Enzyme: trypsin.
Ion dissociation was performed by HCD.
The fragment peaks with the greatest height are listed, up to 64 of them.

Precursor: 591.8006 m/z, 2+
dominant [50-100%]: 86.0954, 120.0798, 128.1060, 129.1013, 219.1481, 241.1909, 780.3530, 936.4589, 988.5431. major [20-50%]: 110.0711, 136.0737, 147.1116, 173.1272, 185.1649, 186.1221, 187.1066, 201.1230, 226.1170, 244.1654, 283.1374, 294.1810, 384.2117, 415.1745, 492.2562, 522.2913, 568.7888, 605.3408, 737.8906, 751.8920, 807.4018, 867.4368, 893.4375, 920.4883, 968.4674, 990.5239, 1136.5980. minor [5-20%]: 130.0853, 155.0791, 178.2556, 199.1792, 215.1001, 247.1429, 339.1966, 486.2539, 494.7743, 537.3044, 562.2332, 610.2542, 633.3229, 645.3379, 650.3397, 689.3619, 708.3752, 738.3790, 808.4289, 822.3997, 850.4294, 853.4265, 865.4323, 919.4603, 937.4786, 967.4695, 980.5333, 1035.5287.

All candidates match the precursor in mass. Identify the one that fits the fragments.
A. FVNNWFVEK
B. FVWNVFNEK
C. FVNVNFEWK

A, i.e. FVNNWFVEK. For the b and y ions, the match counts are 7 for A, 4 for B and 5 for C.

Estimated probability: 99%
Identified fragments: 120.0798: F immonium | 129.1013: y1-H2O+ | 130.0853: y1-NH3+ | 147.1116: y1+ | 219.1481: a2+ | 247.1429: b2+ | 522.2913: y4+ | 708.3752: y5+ | 822.3997: y6+ | 936.4589: y7+ | 1035.5287: y8+